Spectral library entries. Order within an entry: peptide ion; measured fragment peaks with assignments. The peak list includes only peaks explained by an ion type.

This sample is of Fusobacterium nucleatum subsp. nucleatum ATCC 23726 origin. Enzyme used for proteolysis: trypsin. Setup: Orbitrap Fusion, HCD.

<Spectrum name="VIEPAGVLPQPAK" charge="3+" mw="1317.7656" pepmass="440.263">
<mz_array>129.102 130.086 141.102 147.113 169.098 185.165 198.125 200.140 213.161 218.151 226.119 228.133 270.662 297.193 315.204 325.189 327.200 339.202 342.205 394.212 426.240 438.274 443.267 539.323 540.318 567.317 653.400 666.386</mz_array>
<intensity_array>0.19 0.06 0.08 0.21 0.15 0.21 0.06 0.06 0.12 0.13 0.46 0.04 0.14 0.26 1.00 0.26 0.02 0.02 0.06 0.04 0.14 0.06 0.03 0.04 0.47 0.14 0.09 0.06</intensity_array>
<annotation>"y(1)-H2O" "y(1)-NH3" "int(PA-CO)" "y(1)" "int(PA)" "a(2)" "int(PQ-CO)" "y(2)-H2O" "b(2)" "y(2)" "int(PQ)" "int(AGV)" "y(5)++" "y(3)-H2O" "y(3)" "int(PAGV)" "y(6)++" "int(LPQ)" "b(3)" "int(PQPA)" "y(4)-NH3" "int(VLPQ)" "y(4)" "a(6)" "y(5)" "b(6)" "y(6)" "b(7)"</annotation>
</Spectrum>
Confidence: 0.99

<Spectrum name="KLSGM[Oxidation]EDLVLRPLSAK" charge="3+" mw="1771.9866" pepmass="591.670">
<mz_array>147.113 201.124 218.151 224.176 225.161 242.187 305.184 498.835 515.322 570.339 586.000 620.871 629.853 671.424 690.900 694.380 694.886 722.896 723.397 734.414 757.416 766.422 769.932 777.346 784.510 790.960 813.953 822.956 883.578 890.440 996.661 1111.684 1240.727</mz_array>
<intensity_array>0.64 0.13 0.26 0.09 0.12 0.21 0.20 0.33 0.40 0.47 0.18 0.13 0.10 0.36 0.25 0.10 0.11 0.14 0.14 1.00 0.13 0.75 0.09 0.31 0.81 0.47 0.21 0.46 0.65 0.15 0.34 0.29 0.23</intensity_array>
<annotation>"y(1)" "y(2)-NH3" "y(2)" "b(2)-H2O" "b(2)-NH3" "b(2)" "y(3)" "y(9)++" "y(5)" "p-CH4SO+++" "p-NH3+++" "y(11)++" "b(11)++" "y(6)" "y(13)-CH4SO++" "y(12)++" "y(12)++ iso1" "y(13)++" "y(13)++ iso1" "y(14)-CH4SO++" "y(14)-H2O++" "y(14)++" "b(14)-NH3++" "b(7)" "y(7)" "y(15)-CH4SO++" "b(15)++" "y(15)++" "y(8)" "b(8)" "y(9)" "y(10)" "y(11)"</annotation>
</Spectrum>
Confidence: 0.99

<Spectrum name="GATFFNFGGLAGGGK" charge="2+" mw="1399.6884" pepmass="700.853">
<mz_array>129.065 129.102 147.113 171.113 202.120 204.133 212.103 221.129 228.135 230.114 231.114 234.125 249.124 261.156 262.119 267.150 295.145 318.178 349.188 359.172 377.181 389.216 409.190 502.299 506.234 559.322 616.344 621.276 763.411 860.434 877.455 1007.500 1024.521 1171.598</mz_array>
<intensity_array>0.07 0.11 0.08 0.06 0.05 0.11 0.45 0.39 0.05 0.52 0.18 0.06 0.17 0.18 0.16 0.19 0.08 0.64 0.07 0.23 0.07 0.58 0.09 0.14 0.07 0.28 1.00 0.06 0.74 0.14 0.79 0.10 0.63 0.12</intensity_array>
<annotation>"b(2)" "y(1)-H2O" "y(1)" "int(GL)" "a(3)" "y(2)" "b(3)-H2O" "int(TF-CO)" "int(GGL)" "b(3)" "int(TF-H2O)" "int(FN-CO)" "int(TF)" "y(3)" "int(FN)" "int(FF-CO)" "int(FF)" "y(4)" "a(4)" "b(4)-H2O" "b(4)" "y(5)" "int(FFN)" "y(6)" "b(5)-H2O" "y(7)" "y(8)" "b(6)-NH3" "y(9)" "y(10)-NH3" "y(10)" "y(11)-NH3" "y(11)" "y(12)"</annotation>
</Spectrum>
Confidence: 0.99